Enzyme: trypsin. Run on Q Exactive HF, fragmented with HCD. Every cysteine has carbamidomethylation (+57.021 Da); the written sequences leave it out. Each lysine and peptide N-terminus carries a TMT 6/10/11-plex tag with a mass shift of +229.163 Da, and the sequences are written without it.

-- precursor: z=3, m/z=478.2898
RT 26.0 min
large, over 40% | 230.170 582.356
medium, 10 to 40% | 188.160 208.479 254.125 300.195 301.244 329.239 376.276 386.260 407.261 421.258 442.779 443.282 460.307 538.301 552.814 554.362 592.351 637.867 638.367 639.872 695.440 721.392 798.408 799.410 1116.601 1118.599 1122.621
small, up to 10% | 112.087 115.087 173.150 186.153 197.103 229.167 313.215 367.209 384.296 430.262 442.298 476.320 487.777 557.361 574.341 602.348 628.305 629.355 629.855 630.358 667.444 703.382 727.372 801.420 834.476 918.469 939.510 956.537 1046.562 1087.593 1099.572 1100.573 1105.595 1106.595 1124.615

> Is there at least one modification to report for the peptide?
Nope.

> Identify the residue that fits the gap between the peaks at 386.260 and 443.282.
Gap 57.022: glycine (G), residue mass 57.021.

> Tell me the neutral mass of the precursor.
M = (m/z − 1.00728) × 3 = 1431.848 Da.

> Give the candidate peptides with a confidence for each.
VGGRLEDTK
P(correct): 0.99

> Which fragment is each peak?
mz,ion
112.087,imm(R-NH3)
230.170,tag ion
300.195,b(4)++
301.244,a(1)
329.239,b(1)
376.276,y(1)
386.260,b(2)
421.258,b(6)++
443.282,b(3)
552.814,y(8)++
574.341,y(3)-H2O
582.356,b(4)-NH3
592.351,y(3)
695.440,b(5)-NH3
703.382,y(4)-H2O
721.392,y(4)
834.476,y(5)
939.510,b(7)-NH3
956.537,b(7)
1087.593,y(8)-NH3

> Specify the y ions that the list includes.
y1, y3, y4, y5 and y8.

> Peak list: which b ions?
b1, b2, b3, b4, b6 and b7.

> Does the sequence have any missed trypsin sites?
Yes, 1: after R4.

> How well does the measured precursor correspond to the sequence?
Computed m/z 478.2890, giving +1.7 ppm error.